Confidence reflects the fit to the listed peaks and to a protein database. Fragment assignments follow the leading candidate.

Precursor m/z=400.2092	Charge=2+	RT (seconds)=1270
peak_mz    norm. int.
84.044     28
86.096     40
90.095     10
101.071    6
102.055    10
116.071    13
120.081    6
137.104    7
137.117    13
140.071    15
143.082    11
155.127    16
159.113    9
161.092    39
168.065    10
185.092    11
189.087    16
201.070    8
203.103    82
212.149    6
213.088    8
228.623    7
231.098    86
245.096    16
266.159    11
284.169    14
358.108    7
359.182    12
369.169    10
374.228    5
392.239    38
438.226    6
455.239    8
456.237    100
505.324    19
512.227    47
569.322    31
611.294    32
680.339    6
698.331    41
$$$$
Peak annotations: 155.127 = y1 +K[Label:13C(6)15N(2)], 212.149 = y2 +G, 359.182 = y3 +M[Oxidation], 456.237 = y4 +P, 228.623 = y4²⁺, 569.322 = y5 +I, 231.098 = b2 +TE, 137.117 = y1-H2O, 392.239 = y4-CH4SO, 438.226 = y4-H2O, 505.324 = y5-CH4SO, 213.088 = b2-H2O, 203.103 = a2, 245.096 = internal PM[Oxidation], 84.044 = immonium E-H2O, 86.096 = immonium L/I, 102.055 = immonium E
Assignment: TEIPM[Oxidation]GK[Label:13C(6)15N(2)] 99%
Formula: C27[13C]6H58N6[15N]2O12S; Precursor error: +0.2 ppm; Share of listed intensity explained: 60%; Cleavages seen: 5 of 6; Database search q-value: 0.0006; Source protein: Lipoyl synthase, mitochondrial (LIAS, O43766); Organism: Homo sapiens; Order taken from the database: T1-E2

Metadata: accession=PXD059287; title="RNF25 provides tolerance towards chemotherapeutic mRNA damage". The specimen is from Homo sapiens. Recorded for this sample: strain: HAP1; material: cells; dose: 5 µM; time: 4 hours; extract: diGly (ubiquitin remnant) peptide enrichment. Digestion: trypsin. Acquisition: HCD on Q Exactive Plus.